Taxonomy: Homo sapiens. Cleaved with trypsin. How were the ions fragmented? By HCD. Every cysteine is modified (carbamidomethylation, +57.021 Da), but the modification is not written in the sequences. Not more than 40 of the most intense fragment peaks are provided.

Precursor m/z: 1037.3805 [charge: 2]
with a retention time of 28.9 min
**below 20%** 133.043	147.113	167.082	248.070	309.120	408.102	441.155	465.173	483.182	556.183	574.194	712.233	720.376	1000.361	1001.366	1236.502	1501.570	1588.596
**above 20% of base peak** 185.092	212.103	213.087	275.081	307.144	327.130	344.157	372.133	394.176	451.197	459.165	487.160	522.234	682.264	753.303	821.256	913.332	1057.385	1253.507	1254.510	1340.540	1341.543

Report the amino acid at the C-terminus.
Lysine, written K.

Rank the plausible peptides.
DPNCSCSPVGSCACAGSCK - 0.99

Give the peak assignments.
1057.385: y10 | 1253.507: y12 | 451.197: y4 | 682.264: y6 | 522.234: y5 | 1341.543: y13 13C | 307.144: y2 | 487.160: b4 | 212.103: int. PN | 327.130: b3 | 459.165: a4 | 1340.540: y13 | 213.087: b2 | 372.133: int. PNC | 913.332: y8 | 753.303: y7 | 185.092: a2 | 275.081: int. NC | 394.176: y3 | 821.256: b7 | 133.043: immonium C(cam) | 1001.366: y9 13C | 1000.361: y9 | 574.194: b5 | 248.070: int. CS | 147.113: y1 | 309.120: b3-H2O | 408.102: int. CSC | 556.183: b5-H2O

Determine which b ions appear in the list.
b2, b3, b4, b5 and b7.

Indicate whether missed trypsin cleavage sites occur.
No missed sites.